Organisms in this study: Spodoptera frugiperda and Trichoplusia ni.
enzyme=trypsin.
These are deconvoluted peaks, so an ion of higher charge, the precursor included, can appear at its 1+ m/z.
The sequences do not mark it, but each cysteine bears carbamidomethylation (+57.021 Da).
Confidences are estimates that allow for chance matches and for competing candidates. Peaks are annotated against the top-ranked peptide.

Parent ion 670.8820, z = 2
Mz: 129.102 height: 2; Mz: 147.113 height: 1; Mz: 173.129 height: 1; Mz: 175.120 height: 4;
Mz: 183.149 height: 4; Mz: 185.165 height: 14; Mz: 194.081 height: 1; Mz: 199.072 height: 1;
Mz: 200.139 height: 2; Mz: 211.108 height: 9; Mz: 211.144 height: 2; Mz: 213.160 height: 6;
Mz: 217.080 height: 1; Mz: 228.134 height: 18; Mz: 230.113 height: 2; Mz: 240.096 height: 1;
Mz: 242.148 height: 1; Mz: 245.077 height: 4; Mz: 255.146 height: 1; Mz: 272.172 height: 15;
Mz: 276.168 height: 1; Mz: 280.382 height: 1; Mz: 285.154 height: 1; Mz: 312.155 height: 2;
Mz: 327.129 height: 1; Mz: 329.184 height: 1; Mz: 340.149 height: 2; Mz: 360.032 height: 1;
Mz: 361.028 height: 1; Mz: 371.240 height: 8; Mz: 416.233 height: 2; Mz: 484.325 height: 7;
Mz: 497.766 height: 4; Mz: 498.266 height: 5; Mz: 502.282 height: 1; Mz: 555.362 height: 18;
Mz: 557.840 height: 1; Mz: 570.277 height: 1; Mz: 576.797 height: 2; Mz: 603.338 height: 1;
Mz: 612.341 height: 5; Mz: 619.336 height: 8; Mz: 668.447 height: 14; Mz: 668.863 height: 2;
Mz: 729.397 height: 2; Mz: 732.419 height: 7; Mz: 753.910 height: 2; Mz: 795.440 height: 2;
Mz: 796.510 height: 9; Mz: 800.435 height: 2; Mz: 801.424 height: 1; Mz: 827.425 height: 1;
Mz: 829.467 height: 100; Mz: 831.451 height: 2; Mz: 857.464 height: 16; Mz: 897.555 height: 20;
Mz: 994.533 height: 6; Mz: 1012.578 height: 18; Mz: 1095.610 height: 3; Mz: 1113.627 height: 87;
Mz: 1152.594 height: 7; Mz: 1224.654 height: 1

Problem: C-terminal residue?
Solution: Arginine (R)

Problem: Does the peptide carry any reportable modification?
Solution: No, there is none to report.

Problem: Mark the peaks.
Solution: y1 at 175.120; internal LV-CO at 185.165; a2 at 200.139; b2-NH3 at 211.108; internal LV at 213.160; b2 at 228.134; internal QT at 230.113; y2-NH3 at 255.146; y2 at 272.172; b3-NH3 at 312.155; b3 at 329.184; y3 at 371.240; y4 at 484.325; y5 at 555.362; y11-H2O++ at 612.341; y6 at 668.447; y7 at 796.510; y8 at 897.555; y9 at 1012.578; y10-H2O at 1095.610; y10 at 1113.627; y11-NH3 at 1224.654

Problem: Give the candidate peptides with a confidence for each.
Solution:
* VQTDTQLALVPR, probability 0.99

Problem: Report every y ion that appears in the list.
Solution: y1, y2, y3, y4, y5, y6, y7, y8, y9 and y10.